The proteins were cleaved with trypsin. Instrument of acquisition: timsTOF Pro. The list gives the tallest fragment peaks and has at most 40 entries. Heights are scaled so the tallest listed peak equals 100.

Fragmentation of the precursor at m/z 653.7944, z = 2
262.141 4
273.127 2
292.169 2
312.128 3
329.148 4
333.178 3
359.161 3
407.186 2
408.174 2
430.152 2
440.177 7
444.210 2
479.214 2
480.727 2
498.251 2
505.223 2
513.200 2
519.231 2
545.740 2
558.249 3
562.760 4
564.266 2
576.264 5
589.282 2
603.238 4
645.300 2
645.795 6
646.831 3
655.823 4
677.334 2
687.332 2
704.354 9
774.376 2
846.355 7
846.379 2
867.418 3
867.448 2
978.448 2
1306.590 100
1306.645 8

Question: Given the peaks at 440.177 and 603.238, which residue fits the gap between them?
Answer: Difference 163.061, in line with tyrosine (Y) (residue mass 163.063).

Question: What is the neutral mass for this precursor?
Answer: Evaluating 2 × (m/z − 1.00728) gives 1305.574 Da.

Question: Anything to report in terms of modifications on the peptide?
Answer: Yes. Modification(s): cyclisation to pyroglutamate on the N-terminus.

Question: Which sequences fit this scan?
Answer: [-17.0265]-QAEQYKDQADK 99%

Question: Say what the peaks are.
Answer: [(262.141, "y2"), (333.178, "y3"), (576.264, "y5"), (704.354, "y6"), (867.418, "y7"), (498.251, "y8^2+"), (562.760, "y9^2+"), (440.177, "b4"), (603.238, "b5"), (846.355, "b7"), (444.210, "y4-17"), (558.249, "y5-18"), (687.332, "y6-17"), (978.448, "y8-17"), (589.282, "y10-18^2+"), (1306.590, "precursor")]

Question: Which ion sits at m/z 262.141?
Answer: The ion y2 accounts for m/z 262.141: the last 2 residues (DK), charge 1+.

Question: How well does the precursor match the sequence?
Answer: The calculated value is m/z 653.7991, and the resulting error is -7.2 ppm.

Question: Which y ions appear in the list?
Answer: y2, y3, y5, y6, y7, y8 and y9.